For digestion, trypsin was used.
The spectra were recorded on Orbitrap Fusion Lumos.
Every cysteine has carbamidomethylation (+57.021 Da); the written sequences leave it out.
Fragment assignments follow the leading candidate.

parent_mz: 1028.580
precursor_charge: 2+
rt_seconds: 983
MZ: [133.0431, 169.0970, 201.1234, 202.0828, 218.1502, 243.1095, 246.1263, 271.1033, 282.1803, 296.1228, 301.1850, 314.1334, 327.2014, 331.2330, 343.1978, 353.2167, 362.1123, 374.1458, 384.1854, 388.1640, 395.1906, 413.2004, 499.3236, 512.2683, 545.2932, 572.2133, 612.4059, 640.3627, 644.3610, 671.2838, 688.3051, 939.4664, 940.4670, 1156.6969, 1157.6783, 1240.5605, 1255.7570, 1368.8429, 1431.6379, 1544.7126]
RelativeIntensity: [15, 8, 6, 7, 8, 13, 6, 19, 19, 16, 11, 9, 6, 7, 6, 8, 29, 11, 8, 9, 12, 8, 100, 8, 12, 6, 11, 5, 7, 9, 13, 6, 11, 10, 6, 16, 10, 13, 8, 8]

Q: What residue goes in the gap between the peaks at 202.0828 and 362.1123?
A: For a gap of 160.0295, the match is cysteine (C) with carbamidomethylation, with residue mass 160.0306.

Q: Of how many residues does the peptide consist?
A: 19 residues in total.

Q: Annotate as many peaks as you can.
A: 133.0431 immonium C(cam); 169.0970 PA internal; 201.1234 y2-NH3; 202.0828 b2; 218.1502 y2; 282.1803 IPA internal; 327.2014 INV internal; 331.2330 y3; 343.1978 TQL internal; 353.2167 PALA internal; 362.1123 b3; 388.1640 NCI internal; 499.3236 y5; 572.2133 b5-NH3; 612.4059 y6; 671.2838 b6-NH3; 688.3051 b6; 1156.6969 y11; 1255.7570 y12; 1368.8429 y13

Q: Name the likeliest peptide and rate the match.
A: SNCINVLVTTTQLIPALAK
Estimated confidence: almost certain, 99%

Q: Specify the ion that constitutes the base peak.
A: m/z 499.3236 is due to y5, that is, the last 5 residues (PALAK), charge 1+.

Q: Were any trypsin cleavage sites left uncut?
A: Missed cleavages: none.

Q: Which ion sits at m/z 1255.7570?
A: Identity of m/z 1255.7570: y12 - the last 12 residues (VTTTQLIPALAK), charge 1+.

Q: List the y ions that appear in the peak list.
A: y2, y3, y5, y6, y11, y12 and y13.